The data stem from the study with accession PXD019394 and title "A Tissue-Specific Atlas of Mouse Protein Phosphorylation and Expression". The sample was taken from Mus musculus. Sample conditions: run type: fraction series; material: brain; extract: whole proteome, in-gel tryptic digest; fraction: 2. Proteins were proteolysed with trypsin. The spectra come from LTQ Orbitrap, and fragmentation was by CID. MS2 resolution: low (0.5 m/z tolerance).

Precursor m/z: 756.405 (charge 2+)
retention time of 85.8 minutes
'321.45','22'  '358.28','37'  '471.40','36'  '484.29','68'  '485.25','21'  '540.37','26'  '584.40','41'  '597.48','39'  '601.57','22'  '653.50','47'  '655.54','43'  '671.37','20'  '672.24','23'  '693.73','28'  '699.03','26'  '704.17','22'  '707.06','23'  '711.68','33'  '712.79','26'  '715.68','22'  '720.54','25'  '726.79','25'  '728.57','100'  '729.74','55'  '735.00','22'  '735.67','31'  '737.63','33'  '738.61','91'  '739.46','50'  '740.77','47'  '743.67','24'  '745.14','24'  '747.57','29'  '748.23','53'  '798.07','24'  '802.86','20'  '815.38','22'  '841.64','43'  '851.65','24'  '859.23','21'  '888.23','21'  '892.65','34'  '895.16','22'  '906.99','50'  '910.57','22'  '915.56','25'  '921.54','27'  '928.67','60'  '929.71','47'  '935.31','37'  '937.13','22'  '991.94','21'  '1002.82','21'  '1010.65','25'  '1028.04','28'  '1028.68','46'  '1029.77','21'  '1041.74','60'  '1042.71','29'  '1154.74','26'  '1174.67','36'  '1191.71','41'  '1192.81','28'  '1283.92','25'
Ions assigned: y3+ +SSK at 321.45, y4+ +Y at 484.29, y5+ +L at 597.48, y6+ +M at 728.57, y7+ +I at 841.64, y8+ +S at 928.67, y9+ +L at 1041.74, y10+ +I at 1154.74, y11+ +E at 1283.92, y12++ +L at 699.03, b3+ +DLE at 358.28, b4+ +I at 471.40, b5+ +L at 584.40, b6+ +S at 671.37, b8+ +IM at 915.56, b9+ +L at 1028.68, b10+ +Y at 1191.71, y8-H2O+ at 910.57, b6-H2O+ at 653.50, b9-H2O+ at 1010.65, precursor-H2O++ at 747.57, y4+ M+1 at 485.25, y6+ M+1 at 729.74, b9+ M+1 at 1029.77, y9+ M+1 at 1042.71, b10+ M+1 at 1192.81
Top candidate: DLEILSIMLYSSK [very strong]
Modified residues: none
Chemical formula: C68H114N14O22S
Share of listed intensity explained: 46%
Backbone bonds with an ion: 10 of 12
Source protein: Zinc finger ZZ-type and EF-hand domain-containing protein 1 (Zzef1, Q5SSH7)
Residues: 2365-2377
Species: Mus musculus
Measured neutral mass: 1510.795 Da
Order not fixed by the main ion series: S11-K13